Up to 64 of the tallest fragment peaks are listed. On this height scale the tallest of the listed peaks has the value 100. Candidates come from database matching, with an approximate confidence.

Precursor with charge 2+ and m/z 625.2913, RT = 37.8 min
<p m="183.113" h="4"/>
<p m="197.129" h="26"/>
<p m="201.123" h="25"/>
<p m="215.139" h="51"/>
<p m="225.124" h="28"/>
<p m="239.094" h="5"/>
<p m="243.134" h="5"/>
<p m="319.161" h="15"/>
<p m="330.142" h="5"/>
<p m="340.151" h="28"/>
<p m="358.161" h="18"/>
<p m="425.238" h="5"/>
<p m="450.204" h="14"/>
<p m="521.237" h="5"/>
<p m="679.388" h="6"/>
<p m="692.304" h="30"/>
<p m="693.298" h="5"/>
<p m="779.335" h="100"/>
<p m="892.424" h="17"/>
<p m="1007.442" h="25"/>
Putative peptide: ELDISGNAMGDK
Estimated probability: 99%
Modifications: none; Chemical formula: C50H84N14O21S; Theoretical neutral mass: 1248.5656 Da; Precursor error: +1.9 ppm; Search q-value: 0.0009; Measured neutral mass: 1248.568 Da
Annotation:
- 319.161: y3
- 450.204: y4
- 521.237: y5
- 692.304: y7
- 779.335: y8
- 892.424: y9
- 1007.442: y10
- 243.134: b2
- 358.161: b3
- 225.124: b2-H2O
- 340.151: b3-H2O
- 215.139: a2
- 183.113: internal-IS-H2O
- 201.123: internal-IS
- 330.142: internal-SGNA

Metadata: Digested with trypsin. The instrument used was Q Exactive Plus.